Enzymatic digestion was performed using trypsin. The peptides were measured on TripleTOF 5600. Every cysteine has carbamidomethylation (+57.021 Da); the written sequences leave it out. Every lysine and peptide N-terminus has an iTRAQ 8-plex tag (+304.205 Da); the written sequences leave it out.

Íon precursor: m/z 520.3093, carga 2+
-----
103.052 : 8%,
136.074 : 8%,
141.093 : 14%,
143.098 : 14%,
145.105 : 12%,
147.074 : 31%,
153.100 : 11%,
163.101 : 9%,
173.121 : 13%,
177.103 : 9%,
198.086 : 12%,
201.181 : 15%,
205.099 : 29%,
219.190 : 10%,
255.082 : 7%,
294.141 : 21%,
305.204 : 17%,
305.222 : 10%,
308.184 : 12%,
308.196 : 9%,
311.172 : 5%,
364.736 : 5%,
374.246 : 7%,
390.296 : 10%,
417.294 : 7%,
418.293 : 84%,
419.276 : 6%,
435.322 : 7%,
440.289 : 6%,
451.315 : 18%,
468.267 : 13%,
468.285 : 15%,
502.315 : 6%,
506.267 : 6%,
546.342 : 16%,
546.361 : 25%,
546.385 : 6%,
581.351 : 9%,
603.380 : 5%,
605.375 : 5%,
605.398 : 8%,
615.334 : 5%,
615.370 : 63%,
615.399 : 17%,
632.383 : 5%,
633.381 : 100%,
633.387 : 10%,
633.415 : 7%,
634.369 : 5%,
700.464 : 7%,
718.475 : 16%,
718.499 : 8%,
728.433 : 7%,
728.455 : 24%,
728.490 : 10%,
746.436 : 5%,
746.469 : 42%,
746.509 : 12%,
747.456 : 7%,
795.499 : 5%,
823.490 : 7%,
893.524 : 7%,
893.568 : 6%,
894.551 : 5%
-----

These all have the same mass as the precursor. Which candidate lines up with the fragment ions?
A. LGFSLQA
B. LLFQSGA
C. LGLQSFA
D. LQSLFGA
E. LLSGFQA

D - LQSLFGA.

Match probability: 99%
Marked peaks:
mz,ion
147.07,y2
294.14,y3
390.30,a1
418.29,b1
546.36,b2
605.40,a3
615.37,b3-H2O
633.39,b3
718.48,a4
728.46,b4-H2O
746.47,b4
893.52,b5